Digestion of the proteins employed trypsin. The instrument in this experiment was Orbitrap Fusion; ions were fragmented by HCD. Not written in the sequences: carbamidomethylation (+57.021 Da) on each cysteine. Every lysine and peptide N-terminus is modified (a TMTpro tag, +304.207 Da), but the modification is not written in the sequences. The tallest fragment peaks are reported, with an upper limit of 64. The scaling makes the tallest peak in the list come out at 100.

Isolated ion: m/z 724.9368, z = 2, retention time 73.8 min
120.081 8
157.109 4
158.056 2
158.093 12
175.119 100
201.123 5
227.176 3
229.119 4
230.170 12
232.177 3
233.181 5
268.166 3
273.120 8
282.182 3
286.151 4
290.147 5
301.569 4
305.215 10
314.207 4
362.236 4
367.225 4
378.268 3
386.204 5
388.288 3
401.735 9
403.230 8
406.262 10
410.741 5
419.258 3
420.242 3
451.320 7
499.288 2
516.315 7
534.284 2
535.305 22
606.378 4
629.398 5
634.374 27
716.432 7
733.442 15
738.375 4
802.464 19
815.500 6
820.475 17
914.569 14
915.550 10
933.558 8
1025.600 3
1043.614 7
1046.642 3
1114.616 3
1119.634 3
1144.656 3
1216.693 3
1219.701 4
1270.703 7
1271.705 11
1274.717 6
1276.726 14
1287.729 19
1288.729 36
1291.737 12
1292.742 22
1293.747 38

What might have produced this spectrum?
TEVVSLLLDR (0.99)

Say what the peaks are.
[(175.119, "y1 +R"), (290.147, "y2 +D"), (403.230, "y3 +L"), (516.315, "y4 +L"), (629.398, "y5 +L"), (716.432, "y6 +S"), (815.500, "y7 +V"), (914.569, "y8 +V"), (1043.614, "y9 +E"), (406.262, "b1 +T"), (535.305, "b2 +E"), (634.374, "b3 +V"), (733.442, "b4 +V"), (820.475, "b5 +S"), (933.558, "b6 +L"), (1046.642, "b7 +L"), (157.109, "y1-H2O"), (158.093, "y1-NH3"), (273.120, "y2-NH3"), (386.204, "y3-NH3"), (499.288, "y4-NH3"), (1025.600, "y9-H2O"), (802.464, "b5-H2O"), (915.550, "b6-H2O"), (378.268, "a1"), (606.378, "a3"), (201.123, "internal SL"), (227.176, "internal LL"), (229.119, "internal EV"), (314.207, "internal SLL"), (305.215, "cleaved tag")]

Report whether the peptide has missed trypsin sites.
Zero missed sites.